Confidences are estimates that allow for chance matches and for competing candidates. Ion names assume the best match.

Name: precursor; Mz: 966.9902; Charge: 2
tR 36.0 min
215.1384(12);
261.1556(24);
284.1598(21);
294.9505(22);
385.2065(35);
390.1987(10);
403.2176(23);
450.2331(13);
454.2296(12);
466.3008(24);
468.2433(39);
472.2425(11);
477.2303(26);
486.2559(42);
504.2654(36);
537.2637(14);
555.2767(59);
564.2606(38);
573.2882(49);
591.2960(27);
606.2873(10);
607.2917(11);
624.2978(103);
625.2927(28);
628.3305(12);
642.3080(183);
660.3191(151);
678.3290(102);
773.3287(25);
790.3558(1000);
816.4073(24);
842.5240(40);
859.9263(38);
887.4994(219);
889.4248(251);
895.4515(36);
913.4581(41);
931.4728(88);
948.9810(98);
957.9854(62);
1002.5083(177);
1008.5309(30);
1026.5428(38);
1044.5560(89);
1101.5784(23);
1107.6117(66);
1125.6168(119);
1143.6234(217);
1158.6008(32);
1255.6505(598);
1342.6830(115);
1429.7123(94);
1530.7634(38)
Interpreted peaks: 790.3558 -> y7 | 1255.6505 -> y12 | 889.4248 -> y8 | 1143.6234 -> b12 | 1002.5083 -> y9 | 660.3191 -> b7-H2O | 1125.6168 -> b12-H2O | 1342.6830 -> y13 | 678.3290 -> b7 | 1429.7123 -> y14 | 1044.5560 -> b11 | 931.4728 -> b10 | 957.9854 -> precursor-H2O++ | 573.2882 -> b6-H2O | 486.2559 -> b5-H2O | 913.4581 -> b10-H2O | 1530.7634 -> y15 | 1026.5428 -> b11-H2O | 564.2606 -> y5 | 859.9263 -> y17++ | 504.2654 -> b5 | 385.2065 -> b4-H2O | 1158.6008 -> y11 | 591.2960 -> b6 | 477.2303 -> y4 | 773.3287 -> y7-NH3 | 261.1556 -> y2 | 816.4073 -> y16++ | 466.3008 -> PGVIV internal | 403.2176 -> b4 | 1101.5784 -> y10 | 284.1598 -> b3-H2O | 628.3305 -> y12++ | 215.1384 -> b2 | 390.1987 -> y3
Best hit: LTSTTSSPGVIVPESSENK [0.99]
PTMs: none
Elemental formula: C81H137N21O33
Calculated mass: 1931.9688 Da
From protein: Geminin (GMNN, O75496)
Observed mass: 1931.966 Da
Order taken from the database: L1-T2, P13-E14, N18-K19

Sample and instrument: Sample source (organism): Homo sapiens. The spectra were recorded with HCD fragmentation.